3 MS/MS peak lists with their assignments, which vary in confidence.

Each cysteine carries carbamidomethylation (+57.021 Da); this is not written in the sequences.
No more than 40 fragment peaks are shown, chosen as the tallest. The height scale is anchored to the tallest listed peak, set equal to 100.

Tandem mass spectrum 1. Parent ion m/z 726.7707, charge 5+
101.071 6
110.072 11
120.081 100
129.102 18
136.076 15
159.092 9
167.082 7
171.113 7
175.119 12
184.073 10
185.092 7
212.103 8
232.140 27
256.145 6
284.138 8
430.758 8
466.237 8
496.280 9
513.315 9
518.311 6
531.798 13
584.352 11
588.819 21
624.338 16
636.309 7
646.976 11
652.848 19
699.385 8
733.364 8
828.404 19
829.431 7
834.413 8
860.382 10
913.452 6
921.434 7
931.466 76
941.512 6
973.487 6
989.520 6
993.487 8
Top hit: HVRPGLLSMANAGPNTNGSQFFVTTVPTSWLDGR picked at isotope +2
Assignment confidence: 60%
Close rivals: HVRPGLLSMANAGPNTN[Deamidated]GSQFFVTTVPTSWLDGR picked at isotope +1 (25%)
Protein match: Peptidyl-prolyl cis-trans isomerase, mitochondrial (csr-1, P10255)
Ion assignments for the first candidate:
m/z 101.071: Imm-Q
m/z 110.072: Imm-H
m/z 120.081: Imm-F
m/z 159.092: Imm-W
m/z 171.113: internal GL
m/z 175.119: y1
m/z 212.103: internal PN
m/z 232.140: y2
m/z 430.758: b8++
m/z 466.237: y8++
m/z 496.280: b9++
m/z 531.798: b10++
m/z 588.819: b11++
m/z 624.338: b12++
m/z 652.848: b13++
m/z 733.364: y6
m/z 834.413: y7
m/z 913.452: y8-H2O
m/z 931.466: y8
m/z 993.487: b20-NH3++

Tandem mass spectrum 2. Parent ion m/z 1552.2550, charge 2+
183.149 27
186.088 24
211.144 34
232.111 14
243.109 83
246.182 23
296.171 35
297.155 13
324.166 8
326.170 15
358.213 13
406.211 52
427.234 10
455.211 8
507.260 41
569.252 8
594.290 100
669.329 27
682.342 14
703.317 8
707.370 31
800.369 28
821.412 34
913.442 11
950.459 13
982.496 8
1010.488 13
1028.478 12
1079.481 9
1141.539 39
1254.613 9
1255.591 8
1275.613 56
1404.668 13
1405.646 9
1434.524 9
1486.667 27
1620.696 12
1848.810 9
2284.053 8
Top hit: ANGVPLFSSHMIDLSEEPVEENISTCVK picked at isotope +1
Assignment confidence: 99%
Formula: C133H212N34O47S2 | Protein match: Fructose-bisphosphate aldolase (fba, P53444) | Order not fixed by the main ion series: A1-N2, V4-H10, D13-E16, P18-E20, V27-K28
Ion assignments:
m/z 183.149: internal PL-CO
m/z 186.088: b2
m/z 211.144: internal PL
m/z 243.109: b3
m/z 246.182: y2
m/z 324.166: b4-H2O
m/z 326.170: internal EPV
m/z 358.213: internal PLF
m/z 406.211: y3
m/z 455.211: internal EEPV
m/z 507.260: y4
m/z 569.252: internal PVEEN
m/z 594.290: y5
m/z 669.329: internal PLFSSH
m/z 682.342: internal PVEENI
m/z 707.370: y6
m/z 821.412: y7
m/z 950.459: y8
m/z 1010.488: b10
m/z 1141.539: b11
m/z 1254.613: b12
m/z 1275.613: y11
m/z 1404.668: y12

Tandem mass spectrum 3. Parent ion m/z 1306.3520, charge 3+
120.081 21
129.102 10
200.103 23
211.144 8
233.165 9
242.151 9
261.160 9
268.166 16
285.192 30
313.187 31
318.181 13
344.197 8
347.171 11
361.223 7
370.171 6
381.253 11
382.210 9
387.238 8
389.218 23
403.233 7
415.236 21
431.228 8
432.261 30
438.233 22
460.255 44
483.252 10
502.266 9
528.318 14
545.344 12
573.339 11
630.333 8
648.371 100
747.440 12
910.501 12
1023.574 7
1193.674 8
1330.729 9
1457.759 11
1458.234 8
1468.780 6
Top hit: AAGLFISTAGLGGGQESTAIAAMSTLAHHGIIYVPLGYAK picked at isotope +2
Assignment confidence: 65%
Close rivals: AAGLFISTAGLGGGQ[Deamidated]ESTAIAAMSTLAHHGIIYVPLGYAK picked at isotope +1 (20%)
Protein match: Non-anchored cell wall protein 4 (ncw-4, Q7SHF6)
Ion assignments for the first candidate:
m/z 120.081: Imm-F
m/z 129.102: y1-H2O
m/z 200.103: b3
m/z 211.144: internal PL
m/z 233.165: internal LF-CO
m/z 242.151: internal AGL
m/z 261.160: internal LF
m/z 268.166: internal PLG
m/z 285.192: a4
m/z 313.187: b4
m/z 318.181: internal GLF
m/z 389.218: internal AGLF
m/z 431.228: internal PLGY
m/z 432.261: a5
m/z 438.233: y4
m/z 460.255: b5
m/z 502.266: internal PLGYA
m/z 545.344: a6
m/z 573.339: b6
m/z 648.371: y6
m/z 747.440: y7
m/z 910.501: y8

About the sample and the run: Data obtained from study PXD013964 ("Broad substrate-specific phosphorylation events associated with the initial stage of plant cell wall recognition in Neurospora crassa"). The biological source of the sample is Neurospora crassa. Sample details: strain: FGSC 2489; genotype: wild type; medium: Vogel's salts, pre-grown on 2% sucrose; treatment: glucomannodextrins; dose: 2 mM; time: 2 minute. Protease: trypsin. The mass spectrometer used for acquisition was Q Exactive.